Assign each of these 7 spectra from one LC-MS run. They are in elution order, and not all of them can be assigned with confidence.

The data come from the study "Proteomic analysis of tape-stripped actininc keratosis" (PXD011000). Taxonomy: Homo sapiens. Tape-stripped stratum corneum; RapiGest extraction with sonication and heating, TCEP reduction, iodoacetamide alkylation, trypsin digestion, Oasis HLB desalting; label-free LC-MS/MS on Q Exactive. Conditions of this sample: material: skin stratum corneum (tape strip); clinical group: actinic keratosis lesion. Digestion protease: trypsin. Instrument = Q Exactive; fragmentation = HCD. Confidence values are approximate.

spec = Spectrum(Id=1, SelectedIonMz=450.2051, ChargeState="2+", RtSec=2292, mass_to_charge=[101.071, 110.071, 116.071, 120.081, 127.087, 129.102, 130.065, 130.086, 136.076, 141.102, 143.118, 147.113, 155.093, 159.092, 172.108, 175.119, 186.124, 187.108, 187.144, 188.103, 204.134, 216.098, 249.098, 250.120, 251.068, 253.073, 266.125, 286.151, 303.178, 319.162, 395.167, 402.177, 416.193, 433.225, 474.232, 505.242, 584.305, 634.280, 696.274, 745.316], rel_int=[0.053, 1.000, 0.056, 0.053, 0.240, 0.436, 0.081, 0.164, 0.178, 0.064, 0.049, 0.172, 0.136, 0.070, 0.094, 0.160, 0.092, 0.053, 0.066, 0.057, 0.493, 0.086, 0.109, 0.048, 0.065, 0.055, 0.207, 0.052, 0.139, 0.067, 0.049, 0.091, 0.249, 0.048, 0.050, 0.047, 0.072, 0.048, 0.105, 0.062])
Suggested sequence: HQEWDGK
Estimated confidence: 99%
Alternatives: n/a
Mass error: +2.6 ppm | Intensity explained: 60% | Neutral mass: 898.396 Da | Order not shown by the fragments: H1-Q2
Annotated peaks:
147.113: y1 +K
204.134: y2 +G
319.162: y3 +D
505.242: y4 +W
634.280: y5 +E
266.125: b2 +HQ
395.167: b3 +E
696.274: b5 +WD
129.102: y1-H2O
130.086: y1-NH3
186.124: y2-H2O
187.108: y2-NH3
745.316: y6-NH3
249.098: b2-NH3
101.071: imm Q
110.071: imm H
159.092: imm W

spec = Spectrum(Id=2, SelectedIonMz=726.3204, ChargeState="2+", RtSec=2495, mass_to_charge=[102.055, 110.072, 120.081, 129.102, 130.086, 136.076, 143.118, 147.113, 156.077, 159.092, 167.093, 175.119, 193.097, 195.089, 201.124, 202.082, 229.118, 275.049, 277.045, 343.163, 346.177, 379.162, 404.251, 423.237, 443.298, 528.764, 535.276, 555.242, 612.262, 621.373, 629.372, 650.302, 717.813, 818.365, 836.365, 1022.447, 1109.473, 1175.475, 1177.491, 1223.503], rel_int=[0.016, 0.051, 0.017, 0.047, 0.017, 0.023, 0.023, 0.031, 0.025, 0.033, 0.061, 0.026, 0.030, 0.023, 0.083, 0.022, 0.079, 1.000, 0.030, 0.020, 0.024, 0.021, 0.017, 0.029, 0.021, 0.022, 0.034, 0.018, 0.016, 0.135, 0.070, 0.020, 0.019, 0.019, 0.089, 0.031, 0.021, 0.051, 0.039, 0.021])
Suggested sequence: VENSWGEDHGH[Carbamidomethyl]K
Estimated confidence: 40%
Alternatives: VENSWGEDH[Carbamidomethyl]GHK, probability 35%
The fragments leave the site open.
Neutral mass: 1450.626 Da
Annotated peaks, taking the likeliest candidate:
147.113: y1 +K
535.276: y4 +HGH[Carbamidomethyl]
650.302: y5 +D
836.365: y7 +GE
1022.447: y8 +W
1109.473: y9 +S
555.242: y9++
1223.503: y10 +N
612.262: y10++
229.118: b2 +VE
343.163: b3 +N
129.102: y1-H2O
130.086: y1-NH3
818.365: y7-H2O
201.124: a2
717.813: p-NH3++
102.055: imm E
110.072: imm H
159.092: imm W

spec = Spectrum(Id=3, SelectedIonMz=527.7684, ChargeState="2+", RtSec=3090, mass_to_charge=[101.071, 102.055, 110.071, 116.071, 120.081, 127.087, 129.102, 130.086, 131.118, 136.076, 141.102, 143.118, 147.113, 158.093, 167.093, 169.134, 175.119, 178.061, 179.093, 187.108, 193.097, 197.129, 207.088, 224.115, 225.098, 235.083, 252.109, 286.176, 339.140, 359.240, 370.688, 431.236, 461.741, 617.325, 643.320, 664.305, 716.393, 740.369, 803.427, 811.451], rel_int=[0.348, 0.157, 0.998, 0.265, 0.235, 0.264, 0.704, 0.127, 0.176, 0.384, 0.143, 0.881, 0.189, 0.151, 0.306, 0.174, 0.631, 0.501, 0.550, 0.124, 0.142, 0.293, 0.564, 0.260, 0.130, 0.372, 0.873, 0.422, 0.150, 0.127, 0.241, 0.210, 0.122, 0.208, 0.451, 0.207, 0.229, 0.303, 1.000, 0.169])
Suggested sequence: GH[Carbamidomethyl]SVEEALR
Estimated confidence: 60%
Alternatives: [Carbamidomethyl]-GHSVEEALR, probability 10%
The fragments leave the site open.
Neutral mass: 1053.522 Da
Annotated peaks, taking the likeliest candidate:
175.119: y1 +R
359.240: y3 +AL
617.325: y5 +EE
716.393: y6 +V
803.427: y7 +S
252.109: b2 +GH[Carbamidomethyl]
339.140: b3 +S
158.093: y1-NH3
224.115: a2
102.055: imm E
110.071: imm H

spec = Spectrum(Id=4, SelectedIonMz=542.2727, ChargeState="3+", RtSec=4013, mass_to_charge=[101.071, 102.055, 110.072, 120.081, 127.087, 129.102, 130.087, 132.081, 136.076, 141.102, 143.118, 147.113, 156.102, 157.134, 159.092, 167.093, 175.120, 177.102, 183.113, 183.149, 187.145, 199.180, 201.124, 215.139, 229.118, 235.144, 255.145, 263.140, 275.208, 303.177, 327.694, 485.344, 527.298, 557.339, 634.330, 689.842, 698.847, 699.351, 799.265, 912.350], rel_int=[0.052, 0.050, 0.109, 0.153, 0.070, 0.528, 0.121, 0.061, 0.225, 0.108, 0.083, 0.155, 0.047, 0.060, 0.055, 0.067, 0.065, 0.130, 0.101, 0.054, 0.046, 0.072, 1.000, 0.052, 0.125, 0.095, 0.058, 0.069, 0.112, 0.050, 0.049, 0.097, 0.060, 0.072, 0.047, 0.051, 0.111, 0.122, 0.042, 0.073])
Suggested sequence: DLEEDH[Carbamidomethyl]AC[Carbamidomethyl]IPIKK
Estimated confidence: 30%
Alternatives: DLEE[Carbamidomethyl]DHAC[Carbamidomethyl]IPIKK, probability 5%
The fragments leave the site open.
Neutral mass: 1623.796 Da
Annotated peaks, taking the likeliest candidate:
147.113: y1 +K
275.208: y2 +K
485.344: y4 +PI
634.330: y10++
698.847: y11++ +E
229.118: b2 +DL
129.102: y1-H2O
130.087: y1-NH3
689.842: y11-H2O++
201.124: a2
102.055: imm E
110.072: imm H
699.351: y11++ isotope

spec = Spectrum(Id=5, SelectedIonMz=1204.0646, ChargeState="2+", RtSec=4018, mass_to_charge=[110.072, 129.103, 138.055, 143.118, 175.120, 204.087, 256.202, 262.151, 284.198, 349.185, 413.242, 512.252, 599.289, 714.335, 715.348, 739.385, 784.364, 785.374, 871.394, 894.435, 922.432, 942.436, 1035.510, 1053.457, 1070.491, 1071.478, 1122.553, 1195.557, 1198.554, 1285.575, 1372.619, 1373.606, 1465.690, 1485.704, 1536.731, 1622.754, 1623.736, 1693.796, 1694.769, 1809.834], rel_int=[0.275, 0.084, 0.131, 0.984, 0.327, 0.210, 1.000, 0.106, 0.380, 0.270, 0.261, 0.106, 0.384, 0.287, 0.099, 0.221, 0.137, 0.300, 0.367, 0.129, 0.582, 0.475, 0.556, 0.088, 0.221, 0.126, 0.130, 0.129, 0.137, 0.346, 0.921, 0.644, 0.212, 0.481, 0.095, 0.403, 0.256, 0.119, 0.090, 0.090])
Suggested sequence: [Carbamidomethyl]-LLEGEDAHLSSQQASGQSYSSR
Estimated confidence: 70%
Alternatives: n/a
Neutral mass: 2406.115 Da
Annotated peaks:
175.120: y1 +R
262.151: y2 +S
349.185: y3 +S
512.252: y4 +Y
599.289: y5 +S
784.364: y7 +GQ
871.394: y8 +S
942.436: y9 +A
1070.491: y10 +Q
1198.554: y11 +Q
1285.575: y12 +S
1372.619: y13 +S
1485.704: y14 +L
1622.754: y15 +H
1693.796: y16 +A
284.198: b2 +[Carbamidomethyl]-LL
413.242: b3 +E
714.335: b6 +GED
785.374: b7 +A
922.432: b8 +H
1035.510: b9 +L
1122.553: b10 +S
1465.690: b13 +SQQ
1536.731: b14 +A
1053.457: y10-NH3
143.118: a1
256.202: a2
894.435: a8
1195.557: p-NH3++
110.072: imm H

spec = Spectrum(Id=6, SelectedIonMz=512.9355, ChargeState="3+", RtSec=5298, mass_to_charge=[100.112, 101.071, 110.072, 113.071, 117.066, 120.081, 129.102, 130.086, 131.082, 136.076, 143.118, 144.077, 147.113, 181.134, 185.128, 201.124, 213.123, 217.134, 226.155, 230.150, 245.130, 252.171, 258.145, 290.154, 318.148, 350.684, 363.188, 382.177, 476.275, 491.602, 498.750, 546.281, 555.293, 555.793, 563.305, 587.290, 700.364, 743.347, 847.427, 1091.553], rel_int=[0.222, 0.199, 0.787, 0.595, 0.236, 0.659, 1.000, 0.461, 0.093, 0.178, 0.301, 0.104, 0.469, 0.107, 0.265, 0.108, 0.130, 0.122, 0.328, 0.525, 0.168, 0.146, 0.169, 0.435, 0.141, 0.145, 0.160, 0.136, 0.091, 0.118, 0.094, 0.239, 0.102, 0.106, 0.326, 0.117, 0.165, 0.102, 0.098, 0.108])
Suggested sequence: [Carbamidomethyl]-M[Oxidation]IKPFFHSLSEK
Estimated confidence: 65%
Alternatives: n/a
Neutral mass: 1535.785 Da
Annotated peaks:
147.113: y1 +K
363.188: y3 +SE
476.275: y4 +L
563.305: y5 +S
700.364: y6 +H
350.684: y6++
847.427: y7 +F
1091.553: y9 +PF
546.281: y9++
318.148: b2 +[Carbamidomethyl]-M[Oxidation]I
129.102: y1-H2O
130.086: y1-NH3
258.145: y2-H2O
290.154: a2
491.602: p-CH4SO+++
201.124: internal SL
217.134: internal PF-CO
226.155: internal KP
245.130: internal PF
110.072: imm H
120.081: imm F

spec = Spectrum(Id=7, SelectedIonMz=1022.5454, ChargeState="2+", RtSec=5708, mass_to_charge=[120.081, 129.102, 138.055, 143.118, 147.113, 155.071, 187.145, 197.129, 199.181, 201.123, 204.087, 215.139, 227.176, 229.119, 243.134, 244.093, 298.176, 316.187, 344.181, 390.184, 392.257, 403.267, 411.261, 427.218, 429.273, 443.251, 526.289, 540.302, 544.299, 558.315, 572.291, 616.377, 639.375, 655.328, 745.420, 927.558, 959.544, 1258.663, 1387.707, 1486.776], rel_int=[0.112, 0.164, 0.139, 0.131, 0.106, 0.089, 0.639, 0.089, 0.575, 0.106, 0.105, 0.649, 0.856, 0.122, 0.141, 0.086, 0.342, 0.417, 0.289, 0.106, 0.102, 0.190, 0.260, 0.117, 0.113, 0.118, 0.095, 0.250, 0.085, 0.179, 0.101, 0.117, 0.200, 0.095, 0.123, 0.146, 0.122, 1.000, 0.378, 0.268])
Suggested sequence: TITLEVEPSDTIENVK[Carbamidomethyl]AK
Estimated confidence: 75%
Alternatives: n/a
Neutral mass: 2043.076 Da
Annotated peaks:
147.113: y1 +K
403.267: y3 +K[Carbamidomethyl]A
616.377: y5 +NV
745.420: y6 +E
959.544: y8 +TI
1258.663: y11 +PSD
1387.707: y12 +E
1486.776: y13 +V
215.139: b2 +TI
316.187: b3 +T
429.273: b4 +L
558.315: b5 +E
129.102: y1-H2O
201.123: y2-NH3
197.129: b2-H2O
298.176: b3-H2O
411.261: b4-H2O
540.302: b5-H2O
639.375: b6-H2O
187.145: a2
229.119: internal EV
243.134: internal LE
244.093: internal EN
344.181: internal TLE
443.251: internal TLEV